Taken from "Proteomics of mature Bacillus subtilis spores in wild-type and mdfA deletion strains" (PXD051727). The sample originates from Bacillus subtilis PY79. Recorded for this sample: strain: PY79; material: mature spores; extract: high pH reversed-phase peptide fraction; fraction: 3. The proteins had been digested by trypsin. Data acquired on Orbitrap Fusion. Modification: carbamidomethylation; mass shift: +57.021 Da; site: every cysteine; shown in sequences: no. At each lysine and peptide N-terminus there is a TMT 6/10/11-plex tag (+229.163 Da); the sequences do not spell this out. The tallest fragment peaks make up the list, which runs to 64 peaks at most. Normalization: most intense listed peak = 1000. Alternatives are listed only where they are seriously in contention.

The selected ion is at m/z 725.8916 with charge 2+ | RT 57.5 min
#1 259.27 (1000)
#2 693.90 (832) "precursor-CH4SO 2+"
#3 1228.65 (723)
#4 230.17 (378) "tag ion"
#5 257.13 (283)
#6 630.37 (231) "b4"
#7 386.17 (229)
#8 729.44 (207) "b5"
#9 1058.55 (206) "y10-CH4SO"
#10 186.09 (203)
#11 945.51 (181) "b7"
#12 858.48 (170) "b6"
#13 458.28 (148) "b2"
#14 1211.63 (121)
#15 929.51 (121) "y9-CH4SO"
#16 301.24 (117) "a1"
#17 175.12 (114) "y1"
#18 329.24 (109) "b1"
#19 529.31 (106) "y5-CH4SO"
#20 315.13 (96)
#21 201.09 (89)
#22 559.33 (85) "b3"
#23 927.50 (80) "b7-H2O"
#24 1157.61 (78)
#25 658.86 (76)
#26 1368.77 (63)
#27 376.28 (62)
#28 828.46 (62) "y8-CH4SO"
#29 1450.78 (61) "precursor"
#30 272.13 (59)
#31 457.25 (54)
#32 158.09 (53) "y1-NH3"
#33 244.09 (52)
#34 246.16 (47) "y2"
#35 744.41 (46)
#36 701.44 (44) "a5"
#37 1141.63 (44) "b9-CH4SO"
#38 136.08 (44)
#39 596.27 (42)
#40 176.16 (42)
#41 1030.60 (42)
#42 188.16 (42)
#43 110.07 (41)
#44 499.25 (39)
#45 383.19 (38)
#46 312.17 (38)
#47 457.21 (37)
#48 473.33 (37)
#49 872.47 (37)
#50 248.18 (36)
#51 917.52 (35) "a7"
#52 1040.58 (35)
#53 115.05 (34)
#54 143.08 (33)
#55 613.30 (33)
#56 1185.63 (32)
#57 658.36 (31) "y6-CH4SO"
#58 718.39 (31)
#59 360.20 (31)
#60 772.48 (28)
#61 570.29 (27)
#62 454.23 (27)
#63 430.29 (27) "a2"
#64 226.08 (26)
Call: VETAVESLM[Oxidation]AR
Probability: 99%
Modifications: oxidation on M9
Chemical formula: C58[13C]4H108N15[15N]O21S
Mass error: -0.9 ppm
Share of listed intensity explained: 46%
Cleavages seen: 9 of 10
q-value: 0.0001
Protein's organism: Bacillus subtilis
Precursor neutral mass: 1449.769 Da
Stretches of unproven order: L8-M9